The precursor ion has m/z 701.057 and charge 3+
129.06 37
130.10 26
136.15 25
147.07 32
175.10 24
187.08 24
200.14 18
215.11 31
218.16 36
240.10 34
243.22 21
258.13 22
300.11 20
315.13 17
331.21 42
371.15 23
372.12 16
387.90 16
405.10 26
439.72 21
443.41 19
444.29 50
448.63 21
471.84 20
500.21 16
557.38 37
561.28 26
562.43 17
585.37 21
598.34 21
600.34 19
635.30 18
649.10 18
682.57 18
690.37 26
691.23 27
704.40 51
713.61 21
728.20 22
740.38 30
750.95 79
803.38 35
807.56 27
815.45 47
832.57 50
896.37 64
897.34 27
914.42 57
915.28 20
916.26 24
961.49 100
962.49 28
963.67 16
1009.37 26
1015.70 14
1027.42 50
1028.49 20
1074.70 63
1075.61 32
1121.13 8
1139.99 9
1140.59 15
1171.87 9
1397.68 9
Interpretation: (+42.01)-AGEQKPSSSILEQFILLAK
Assignment confidence: firm, 99%
Alternatives: -
Explained intensity: 56% | Backbone bonds with an ion: 12 of 18 | Stretches of unproven order: A1-E3, Q4-S7
Interpreted peaks:
129.06 37 y1-H2O
130.10 26 none
136.15 25 none
147.07 32 y1
175.10 24 none
187.08 24 none
200.14 18 y2-H2O
215.11 31 none
218.16 36 y2
240.10 34 none
243.22 21 none
258.13 22 none
300.11 20 b3
315.13 17 none
331.21 42 y3
371.15 23 b7^2
372.12 16 none
387.90 16 none
405.10 26 none
439.72 21 none
443.41 19 none
444.29 50 y4
448.63 21 none
471.84 20 none
500.21 16 none
557.38 37 y5
561.28 26 none
562.43 17 none
585.37 21 y10-H2O^2
598.34 21 none
600.34 19 none
635.30 18 b12^2 or b6-H2O
649.10 18 none
682.57 18 none
690.37 26 b13-H2O^2
691.23 27 none
704.40 51 y6
713.61 21 none
728.20 22 none
740.38 30 b7
750.95 79 none
803.38 35 none
807.56 27 none
815.45 47 y7-NH3
832.57 50 y7
896.37 64 b9-H2O
897.34 27 b9-H2O isotope
914.42 57 b9
915.28 20 b9 isotope
916.26 24 none
961.49 100 y8
962.49 28 y8 isotope
963.67 16 none
1009.37 26 none
1015.70 14 none
1027.42 50 b10
1028.49 20 b10 isotope
1074.70 63 y9
1075.61 32 y9 isotope
1121.13 8 none
1139.99 9 none
1140.59 15 b11
1171.87 9 none
1397.68 9 b13

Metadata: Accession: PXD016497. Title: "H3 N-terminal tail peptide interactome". Sample source (organism): Xenopus laevis. Recorded for this sample: material: egg extract; extract: biotinylated H3.3 N-terminal tail peptide pull-down, streptavidin beads. The digest was prepared with trypsin. The spectra come from Orbitrap Fusion, and fragmentation was by HCD. Fragment masses are of low resolution, good to about 0.5 m/z.